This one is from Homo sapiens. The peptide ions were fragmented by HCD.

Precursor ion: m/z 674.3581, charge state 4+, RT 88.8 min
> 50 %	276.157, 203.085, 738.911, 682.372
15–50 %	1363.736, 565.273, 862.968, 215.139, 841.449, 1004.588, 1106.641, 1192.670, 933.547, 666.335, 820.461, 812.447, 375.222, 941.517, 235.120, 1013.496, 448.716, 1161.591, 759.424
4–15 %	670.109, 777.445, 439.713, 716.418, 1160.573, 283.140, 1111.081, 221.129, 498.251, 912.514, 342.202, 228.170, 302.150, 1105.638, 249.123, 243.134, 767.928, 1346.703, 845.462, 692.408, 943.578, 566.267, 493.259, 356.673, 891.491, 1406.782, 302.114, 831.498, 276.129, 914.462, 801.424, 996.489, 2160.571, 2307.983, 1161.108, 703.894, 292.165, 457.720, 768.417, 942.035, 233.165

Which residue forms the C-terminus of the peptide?
Glutamate [E].

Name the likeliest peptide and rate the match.
DSKPHFTTVFQNSVYKVLEVVKE [0.99]

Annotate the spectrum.
276.157 y2; 283.140 b5^2; 342.202 int. VLE; 356.673 b6^2; 375.222 y3; 448.716 b8-H2O^2; 457.720 b8^2; 498.251 b9-H2O^2; 565.273 b5; 670.109 parent-NH3^4; 703.894 y12^2; 716.418 y6; 759.424 y13-NH3^2; 767.928 y13^2; 841.449 y14^2; 941.517 y16^2; 943.578 y8; 996.489 b9-NH3; 1013.496 b9; 1106.641 y9; 1111.081 b19^2; 1160.573 b10; 1406.782 y12

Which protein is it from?
Protein C-mannosyl-transferase DPY19L1 (DPY19L1, Q2PZI1), residues 653 to 675.

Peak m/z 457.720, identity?
The peak at m/z 457.720 comes from b8^2, that is, the first 8 residues (DSKPHFTT), charge 2+.

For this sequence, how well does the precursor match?
The calculated m/z comes out at 674.3589, for an error of -1.2 ppm.